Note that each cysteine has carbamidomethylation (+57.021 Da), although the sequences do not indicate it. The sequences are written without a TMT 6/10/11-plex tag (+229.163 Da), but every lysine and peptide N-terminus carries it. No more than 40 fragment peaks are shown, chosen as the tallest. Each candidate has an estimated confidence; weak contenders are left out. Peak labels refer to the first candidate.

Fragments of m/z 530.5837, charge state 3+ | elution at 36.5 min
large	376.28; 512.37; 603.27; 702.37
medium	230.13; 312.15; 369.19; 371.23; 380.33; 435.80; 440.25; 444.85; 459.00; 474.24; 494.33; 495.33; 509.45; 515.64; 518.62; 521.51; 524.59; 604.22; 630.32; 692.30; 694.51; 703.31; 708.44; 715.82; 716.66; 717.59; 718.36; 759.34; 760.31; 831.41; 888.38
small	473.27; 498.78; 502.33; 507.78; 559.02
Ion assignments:
312.15  y2
371.23  y5-H2O 2+
380.33  y5 2+
435.80  y6-H2O 2+
440.25  y3
444.85  y6 2+
474.24  b2
494.33  y7 2+
524.59  precursor-H2O 3+
559.02  y8 2+
603.27  b3
604.22  b3 13C
630.32  y4
702.37  b4
703.31  b4 13C
708.44  b9 2+
759.34  y5
760.31  y5 13C
831.41  b5
888.38  y6
Suggested sequence: EDEVEEW[+3.9949]QHR
Probability: 90%
Modified residues: oxidation to kynurenine on W7 | Matched intensity: 45% | Cleavages seen: 8 of 9 | Source protein: Ezrin (Ezr, P26040) | Residues: 439-448 | Protein's organism: Mus musculus | Precursor neutral mass: 1588.729 Da | Stretches of unproven order: E1-D2

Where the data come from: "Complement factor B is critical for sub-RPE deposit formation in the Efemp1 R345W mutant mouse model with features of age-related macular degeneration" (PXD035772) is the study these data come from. The material is from Mus musculus. The enzyme used for digestion was trypsin. Peptides were fragmented with CID and the spectra were recorded on Orbitrap Fusion Lumos. Expect fragment mass errors of up to 0.5 m/z.